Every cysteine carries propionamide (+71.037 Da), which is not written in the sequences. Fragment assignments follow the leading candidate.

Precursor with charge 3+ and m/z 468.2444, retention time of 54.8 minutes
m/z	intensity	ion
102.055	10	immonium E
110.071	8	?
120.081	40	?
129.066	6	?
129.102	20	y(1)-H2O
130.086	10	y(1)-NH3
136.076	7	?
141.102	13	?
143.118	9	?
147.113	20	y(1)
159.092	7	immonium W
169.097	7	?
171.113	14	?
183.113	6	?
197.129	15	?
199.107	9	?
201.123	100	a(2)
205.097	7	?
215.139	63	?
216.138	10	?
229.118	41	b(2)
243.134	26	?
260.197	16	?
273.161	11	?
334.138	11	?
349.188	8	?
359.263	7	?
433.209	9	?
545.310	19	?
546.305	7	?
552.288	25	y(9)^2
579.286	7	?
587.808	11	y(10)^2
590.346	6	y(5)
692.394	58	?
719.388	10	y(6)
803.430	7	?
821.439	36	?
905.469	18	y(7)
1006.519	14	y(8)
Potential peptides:
- DLAPTWEDLSKK, very strong, 99%
Elemental formula: C63H99N15O21
Calculated monoisotopic mass: 1401.7140 Da
Error: -1.9 ppm
Backbone bonds with an ion: 7 of 11
Protein: Thioredoxin domain-containing protein 5 (TXNDC5, A0A3Q1LUG9)
Protein's organism: Bos taurus

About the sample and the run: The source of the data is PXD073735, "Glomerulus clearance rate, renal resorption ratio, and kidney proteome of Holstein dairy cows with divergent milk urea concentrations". Material from Bos taurus was analysed. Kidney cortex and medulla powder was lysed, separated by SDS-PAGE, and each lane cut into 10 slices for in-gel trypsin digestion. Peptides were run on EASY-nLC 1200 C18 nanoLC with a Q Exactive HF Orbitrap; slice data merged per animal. Sample conditions: strain: German Holstein; material: kidney cortex and medulla; medium: total mixed ration, 15% crude protein. The protease used was trypsin. Recorded on Q Exactive HF.